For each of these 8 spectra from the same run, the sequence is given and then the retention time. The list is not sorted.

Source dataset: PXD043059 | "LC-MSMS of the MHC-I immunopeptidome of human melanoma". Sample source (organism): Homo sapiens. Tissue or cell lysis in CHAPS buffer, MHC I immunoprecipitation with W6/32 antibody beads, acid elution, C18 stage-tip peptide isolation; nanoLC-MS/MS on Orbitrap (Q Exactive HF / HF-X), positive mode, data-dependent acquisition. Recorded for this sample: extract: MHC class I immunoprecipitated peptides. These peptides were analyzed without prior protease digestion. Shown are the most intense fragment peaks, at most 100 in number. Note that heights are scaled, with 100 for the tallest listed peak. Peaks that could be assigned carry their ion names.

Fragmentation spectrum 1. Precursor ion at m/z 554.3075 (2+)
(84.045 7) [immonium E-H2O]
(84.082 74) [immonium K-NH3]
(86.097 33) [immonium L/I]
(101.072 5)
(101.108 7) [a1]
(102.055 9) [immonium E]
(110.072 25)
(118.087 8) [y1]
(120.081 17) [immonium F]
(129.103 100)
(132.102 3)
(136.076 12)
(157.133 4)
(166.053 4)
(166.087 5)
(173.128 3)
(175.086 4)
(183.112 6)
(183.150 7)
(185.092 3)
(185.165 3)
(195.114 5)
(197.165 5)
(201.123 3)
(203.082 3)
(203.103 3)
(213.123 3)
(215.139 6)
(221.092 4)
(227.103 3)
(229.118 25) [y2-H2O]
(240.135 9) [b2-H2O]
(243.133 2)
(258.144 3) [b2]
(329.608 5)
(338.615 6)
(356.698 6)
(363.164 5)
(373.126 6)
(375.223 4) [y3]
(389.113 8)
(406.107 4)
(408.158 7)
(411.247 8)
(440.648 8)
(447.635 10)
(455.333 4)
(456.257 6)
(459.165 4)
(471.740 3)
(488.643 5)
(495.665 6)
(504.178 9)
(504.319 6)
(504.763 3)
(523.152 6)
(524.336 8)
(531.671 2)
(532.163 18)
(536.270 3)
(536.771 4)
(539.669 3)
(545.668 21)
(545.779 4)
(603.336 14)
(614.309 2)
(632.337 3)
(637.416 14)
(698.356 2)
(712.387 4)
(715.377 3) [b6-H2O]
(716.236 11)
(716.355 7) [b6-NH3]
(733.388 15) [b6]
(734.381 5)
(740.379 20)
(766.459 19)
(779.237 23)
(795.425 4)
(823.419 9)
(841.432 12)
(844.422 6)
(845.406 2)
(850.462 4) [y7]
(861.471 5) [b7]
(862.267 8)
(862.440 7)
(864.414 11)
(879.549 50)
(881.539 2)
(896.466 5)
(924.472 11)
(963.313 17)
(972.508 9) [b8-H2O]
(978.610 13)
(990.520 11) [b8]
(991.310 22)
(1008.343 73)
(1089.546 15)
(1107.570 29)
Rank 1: KETFNLKEV (fairly high)
Looks chimeric with: KVLEILHRV, charge 2, m/z 553.86; its peaks: y3 411.247, y5 637.416, y6 766.459, y8 978.610
RT (min): 50.0

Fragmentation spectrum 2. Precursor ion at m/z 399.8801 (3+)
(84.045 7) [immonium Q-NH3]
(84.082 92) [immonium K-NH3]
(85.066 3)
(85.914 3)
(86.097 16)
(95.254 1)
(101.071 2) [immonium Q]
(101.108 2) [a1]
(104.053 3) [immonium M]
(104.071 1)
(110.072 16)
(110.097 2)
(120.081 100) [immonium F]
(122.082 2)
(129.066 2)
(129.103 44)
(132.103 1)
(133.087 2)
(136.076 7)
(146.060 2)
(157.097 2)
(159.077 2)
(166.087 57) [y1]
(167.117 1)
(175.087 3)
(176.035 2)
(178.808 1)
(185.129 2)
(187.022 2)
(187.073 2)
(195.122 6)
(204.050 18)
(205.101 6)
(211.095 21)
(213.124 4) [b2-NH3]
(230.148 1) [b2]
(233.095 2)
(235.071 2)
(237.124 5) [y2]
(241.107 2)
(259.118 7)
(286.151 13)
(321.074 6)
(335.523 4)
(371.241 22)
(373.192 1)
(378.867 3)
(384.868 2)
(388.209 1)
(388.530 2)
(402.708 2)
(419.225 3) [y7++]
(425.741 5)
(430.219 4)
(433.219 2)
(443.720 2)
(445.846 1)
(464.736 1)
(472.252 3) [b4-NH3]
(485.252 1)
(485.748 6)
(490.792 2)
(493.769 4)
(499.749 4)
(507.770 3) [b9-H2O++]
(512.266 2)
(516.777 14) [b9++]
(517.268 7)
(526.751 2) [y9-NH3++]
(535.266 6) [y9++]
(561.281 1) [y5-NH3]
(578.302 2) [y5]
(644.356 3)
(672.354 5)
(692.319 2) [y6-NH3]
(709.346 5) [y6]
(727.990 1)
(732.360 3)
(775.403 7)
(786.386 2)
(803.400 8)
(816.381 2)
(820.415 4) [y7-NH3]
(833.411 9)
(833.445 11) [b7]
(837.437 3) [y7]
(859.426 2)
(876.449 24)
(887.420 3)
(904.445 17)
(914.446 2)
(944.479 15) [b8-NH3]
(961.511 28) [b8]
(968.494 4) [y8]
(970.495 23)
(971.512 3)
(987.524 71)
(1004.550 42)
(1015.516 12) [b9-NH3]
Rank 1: KTMKMRGQAF (high)
RT (min): 27.2

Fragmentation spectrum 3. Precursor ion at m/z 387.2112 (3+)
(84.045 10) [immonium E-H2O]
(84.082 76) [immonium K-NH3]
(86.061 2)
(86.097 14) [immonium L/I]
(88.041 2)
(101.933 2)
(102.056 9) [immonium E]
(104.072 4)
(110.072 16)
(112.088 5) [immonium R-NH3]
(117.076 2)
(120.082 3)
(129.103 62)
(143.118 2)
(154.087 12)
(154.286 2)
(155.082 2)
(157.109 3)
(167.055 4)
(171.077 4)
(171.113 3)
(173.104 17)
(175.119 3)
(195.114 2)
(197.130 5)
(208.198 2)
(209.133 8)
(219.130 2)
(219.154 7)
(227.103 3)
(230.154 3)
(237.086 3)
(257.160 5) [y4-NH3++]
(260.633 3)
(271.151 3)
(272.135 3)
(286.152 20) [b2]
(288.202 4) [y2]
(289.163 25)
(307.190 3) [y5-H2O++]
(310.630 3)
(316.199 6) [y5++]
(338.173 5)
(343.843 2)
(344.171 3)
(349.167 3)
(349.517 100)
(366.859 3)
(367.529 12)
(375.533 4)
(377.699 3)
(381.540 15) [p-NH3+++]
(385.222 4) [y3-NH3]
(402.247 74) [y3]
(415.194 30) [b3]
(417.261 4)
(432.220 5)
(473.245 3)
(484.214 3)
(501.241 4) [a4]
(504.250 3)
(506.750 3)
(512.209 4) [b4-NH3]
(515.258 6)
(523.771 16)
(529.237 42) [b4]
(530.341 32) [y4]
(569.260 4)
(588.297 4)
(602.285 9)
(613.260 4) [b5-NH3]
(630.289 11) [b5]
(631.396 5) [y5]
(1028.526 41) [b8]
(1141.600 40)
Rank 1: REENTKNRI (high)
RT (min): 12.7

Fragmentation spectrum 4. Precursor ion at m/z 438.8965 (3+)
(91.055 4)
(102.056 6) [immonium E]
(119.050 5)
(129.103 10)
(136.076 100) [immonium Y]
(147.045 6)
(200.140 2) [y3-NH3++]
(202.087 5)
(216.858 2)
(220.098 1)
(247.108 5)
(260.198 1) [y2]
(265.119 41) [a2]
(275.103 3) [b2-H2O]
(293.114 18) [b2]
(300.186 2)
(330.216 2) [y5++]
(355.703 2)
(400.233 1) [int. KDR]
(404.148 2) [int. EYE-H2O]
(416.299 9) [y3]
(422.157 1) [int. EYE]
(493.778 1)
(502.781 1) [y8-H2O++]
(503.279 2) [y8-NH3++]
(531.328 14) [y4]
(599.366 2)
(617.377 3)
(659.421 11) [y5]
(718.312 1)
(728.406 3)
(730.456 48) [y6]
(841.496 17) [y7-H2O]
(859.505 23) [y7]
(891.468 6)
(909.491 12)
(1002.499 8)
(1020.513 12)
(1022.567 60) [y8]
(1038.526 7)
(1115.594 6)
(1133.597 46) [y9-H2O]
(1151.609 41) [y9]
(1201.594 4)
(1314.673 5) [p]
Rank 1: YEYEAKDRKI (high)
RT (min): 28.7

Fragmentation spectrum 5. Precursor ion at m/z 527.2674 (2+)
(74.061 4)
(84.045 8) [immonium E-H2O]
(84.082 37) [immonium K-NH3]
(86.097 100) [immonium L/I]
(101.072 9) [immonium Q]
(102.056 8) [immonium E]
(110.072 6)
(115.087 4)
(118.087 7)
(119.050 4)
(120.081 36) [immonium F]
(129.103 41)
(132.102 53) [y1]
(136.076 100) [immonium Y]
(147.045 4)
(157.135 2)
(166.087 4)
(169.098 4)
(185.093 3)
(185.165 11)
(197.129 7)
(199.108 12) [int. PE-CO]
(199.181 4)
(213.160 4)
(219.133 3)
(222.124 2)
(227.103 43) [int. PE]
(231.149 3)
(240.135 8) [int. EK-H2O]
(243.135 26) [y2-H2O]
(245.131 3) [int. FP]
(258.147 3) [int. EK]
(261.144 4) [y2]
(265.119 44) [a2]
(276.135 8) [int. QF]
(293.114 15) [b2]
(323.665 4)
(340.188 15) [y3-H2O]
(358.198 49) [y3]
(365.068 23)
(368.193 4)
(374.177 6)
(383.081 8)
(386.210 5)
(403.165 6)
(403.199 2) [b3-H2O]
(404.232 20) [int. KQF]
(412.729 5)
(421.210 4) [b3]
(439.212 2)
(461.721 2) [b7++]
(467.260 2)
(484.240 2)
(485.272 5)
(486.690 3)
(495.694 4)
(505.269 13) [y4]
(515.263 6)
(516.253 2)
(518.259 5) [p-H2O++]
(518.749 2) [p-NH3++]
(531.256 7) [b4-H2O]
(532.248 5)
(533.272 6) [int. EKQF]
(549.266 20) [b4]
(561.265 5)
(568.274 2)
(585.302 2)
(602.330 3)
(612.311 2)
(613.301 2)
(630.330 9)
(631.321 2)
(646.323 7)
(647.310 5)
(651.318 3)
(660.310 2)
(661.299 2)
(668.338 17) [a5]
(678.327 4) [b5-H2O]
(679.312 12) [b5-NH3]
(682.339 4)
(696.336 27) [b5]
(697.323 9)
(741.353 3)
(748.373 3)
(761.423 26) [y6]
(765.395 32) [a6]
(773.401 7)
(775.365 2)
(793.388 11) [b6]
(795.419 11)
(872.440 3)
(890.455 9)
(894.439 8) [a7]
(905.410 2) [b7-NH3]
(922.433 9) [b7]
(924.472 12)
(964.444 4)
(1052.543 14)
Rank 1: YEKQFPEI (high)
RT (min): 60.9

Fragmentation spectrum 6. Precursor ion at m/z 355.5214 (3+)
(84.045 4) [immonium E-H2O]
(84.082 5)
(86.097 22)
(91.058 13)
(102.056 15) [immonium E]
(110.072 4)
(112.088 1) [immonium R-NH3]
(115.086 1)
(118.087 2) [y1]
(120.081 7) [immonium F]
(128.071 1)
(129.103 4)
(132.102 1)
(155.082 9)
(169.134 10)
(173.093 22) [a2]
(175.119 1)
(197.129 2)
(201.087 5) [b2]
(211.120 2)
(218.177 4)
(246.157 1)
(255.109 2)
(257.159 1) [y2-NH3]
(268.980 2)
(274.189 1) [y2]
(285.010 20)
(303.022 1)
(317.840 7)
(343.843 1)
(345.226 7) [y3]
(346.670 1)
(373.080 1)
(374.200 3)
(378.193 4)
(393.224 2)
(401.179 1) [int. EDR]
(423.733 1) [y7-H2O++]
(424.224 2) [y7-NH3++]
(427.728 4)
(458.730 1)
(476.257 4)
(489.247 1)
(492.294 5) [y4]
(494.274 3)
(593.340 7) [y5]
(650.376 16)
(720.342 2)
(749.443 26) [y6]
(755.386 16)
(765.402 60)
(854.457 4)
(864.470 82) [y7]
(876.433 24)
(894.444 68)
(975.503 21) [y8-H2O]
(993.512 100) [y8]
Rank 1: AEDRTFARV (high)
RT (min): 35.2

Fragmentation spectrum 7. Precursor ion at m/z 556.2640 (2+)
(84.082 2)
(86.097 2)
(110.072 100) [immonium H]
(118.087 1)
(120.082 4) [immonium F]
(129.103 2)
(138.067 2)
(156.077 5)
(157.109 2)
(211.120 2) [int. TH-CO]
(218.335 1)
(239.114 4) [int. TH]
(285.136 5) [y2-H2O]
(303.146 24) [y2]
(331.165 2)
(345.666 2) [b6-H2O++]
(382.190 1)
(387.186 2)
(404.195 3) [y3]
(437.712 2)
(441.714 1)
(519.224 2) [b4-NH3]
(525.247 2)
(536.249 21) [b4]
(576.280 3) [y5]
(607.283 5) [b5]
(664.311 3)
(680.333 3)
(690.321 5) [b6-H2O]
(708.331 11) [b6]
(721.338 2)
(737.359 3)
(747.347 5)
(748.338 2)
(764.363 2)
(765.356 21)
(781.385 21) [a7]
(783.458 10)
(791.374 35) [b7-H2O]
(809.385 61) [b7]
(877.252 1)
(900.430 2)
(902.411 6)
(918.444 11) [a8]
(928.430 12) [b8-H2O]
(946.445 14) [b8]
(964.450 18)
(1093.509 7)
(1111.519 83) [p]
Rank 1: RTYDATTHF (high)
RT (min): 36.3

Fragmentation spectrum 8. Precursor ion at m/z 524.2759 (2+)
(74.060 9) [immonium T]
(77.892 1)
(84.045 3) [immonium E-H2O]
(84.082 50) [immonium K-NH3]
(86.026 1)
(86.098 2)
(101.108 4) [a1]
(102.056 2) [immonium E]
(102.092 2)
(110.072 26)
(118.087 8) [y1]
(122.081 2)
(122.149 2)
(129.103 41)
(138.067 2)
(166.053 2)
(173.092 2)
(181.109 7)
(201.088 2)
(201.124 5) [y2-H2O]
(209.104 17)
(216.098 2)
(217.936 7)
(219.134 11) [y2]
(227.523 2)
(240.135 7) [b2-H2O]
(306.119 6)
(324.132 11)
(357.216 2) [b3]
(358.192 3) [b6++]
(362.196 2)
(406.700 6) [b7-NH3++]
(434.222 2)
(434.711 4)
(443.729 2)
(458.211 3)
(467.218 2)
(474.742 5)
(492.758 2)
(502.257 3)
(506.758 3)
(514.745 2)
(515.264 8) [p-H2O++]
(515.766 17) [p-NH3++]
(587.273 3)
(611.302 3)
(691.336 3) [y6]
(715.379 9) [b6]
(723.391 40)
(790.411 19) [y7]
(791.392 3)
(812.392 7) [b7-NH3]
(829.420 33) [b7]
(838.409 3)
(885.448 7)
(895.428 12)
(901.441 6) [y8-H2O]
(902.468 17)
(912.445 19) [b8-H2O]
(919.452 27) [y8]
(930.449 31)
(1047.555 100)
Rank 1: KEVRSDNTV (high)
RT (min): 15.0